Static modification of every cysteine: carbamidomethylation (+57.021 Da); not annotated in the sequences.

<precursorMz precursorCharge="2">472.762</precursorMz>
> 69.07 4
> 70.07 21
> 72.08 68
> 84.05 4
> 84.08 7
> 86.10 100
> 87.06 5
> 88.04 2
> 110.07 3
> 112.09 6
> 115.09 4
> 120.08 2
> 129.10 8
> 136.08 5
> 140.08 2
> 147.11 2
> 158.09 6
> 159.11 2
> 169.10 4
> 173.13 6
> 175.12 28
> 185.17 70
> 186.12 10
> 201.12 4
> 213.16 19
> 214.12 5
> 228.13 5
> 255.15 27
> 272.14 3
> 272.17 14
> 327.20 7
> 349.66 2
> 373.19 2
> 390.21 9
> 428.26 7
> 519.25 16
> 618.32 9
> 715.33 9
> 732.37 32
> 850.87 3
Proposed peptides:
  VINVETNR | 0.99
PTMs: none; Chemical formula: C39H69N13O14; Monoisotopic mass: 943.5087 Da; Taxon: Homo sapiens; Observed mass: 943.509 Da; Order not shown by the fragments: V1-I2, T6-N7
Ion assignments: y1 = 175.12, y3 = 390.21, y4 = 519.25, y5 = 618.32, y6 = 732.37, b2 = 213.16, b3 = 327.20, y1-NH3 = 158.09, y2-NH3 = 272.14, y3-NH3 = 373.19, y6-NH3 = 715.33, a2 = 185.17, internal NV-CO = 186.12, internal NV = 214.12, internal IN = 228.13, Imm-V = 72.08, Imm-E-H2O = 84.05, Imm-L/I = 86.10, Imm-N = 87.06, Imm-R-NH3 = 112.09

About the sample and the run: Material from Homo sapiens was analysed. Conditions of this sample: strain: Flp-In T-REx HEK293; material: cell lysate; genotype: stable expression of EGFP-CALCOCO1; treatment: bait: EGFP-CALCOCO1; extract: GFP immunoprecipitate. Peptides were generated by digestion with trypsin. The mass spectrometer used was Q Exactive, with HCD as the fragmentation method.